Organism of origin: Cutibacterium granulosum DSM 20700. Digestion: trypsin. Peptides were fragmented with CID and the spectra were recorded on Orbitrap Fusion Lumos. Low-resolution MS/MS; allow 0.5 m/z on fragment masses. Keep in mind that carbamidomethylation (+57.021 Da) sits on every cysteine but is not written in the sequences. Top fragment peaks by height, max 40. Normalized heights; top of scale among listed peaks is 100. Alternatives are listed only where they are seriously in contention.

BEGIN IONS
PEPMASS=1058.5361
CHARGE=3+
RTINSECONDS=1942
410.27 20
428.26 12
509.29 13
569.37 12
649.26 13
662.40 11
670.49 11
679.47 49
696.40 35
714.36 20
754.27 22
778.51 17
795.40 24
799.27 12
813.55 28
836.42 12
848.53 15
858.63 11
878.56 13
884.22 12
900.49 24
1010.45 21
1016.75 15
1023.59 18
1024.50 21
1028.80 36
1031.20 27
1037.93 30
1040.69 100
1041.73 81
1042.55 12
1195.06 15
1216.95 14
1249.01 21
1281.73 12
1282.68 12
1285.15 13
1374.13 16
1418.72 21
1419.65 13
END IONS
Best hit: GIKENHPDVQINLHCHSTTGVTM(+15.99)VTLQK, probability 0.90
Precursor error: +3.4 ppm | Intensity explained: 38% | Bond coverage: 8 of 27 | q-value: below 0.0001 | From protein: Oxaloacetate decarboxylase (H641_04583, U1FCV3) | Location: 193-220 | Species: Cutibacterium granulosum | Order taken from the database: G1-E4, N5-H6, P7-Q10, I11-L13, H14-C15, S17-T18, T19-V21, T22-K28
Identified fragments: y7 = 836.42; y12 = 1281.73; y13 = 1418.72; y15(2+) = 858.63; y18(2+) = 1028.80; y24(2+) = 1374.13; b4 = 428.26; b6 = 679.47; b18(2+) = 1040.69; b4-H2O = 410.27; b6-NH3 = 662.40; b15(2+) or y23(3+) = 878.56; y12 M+1 = 1282.68; y13 M+1 = 1419.65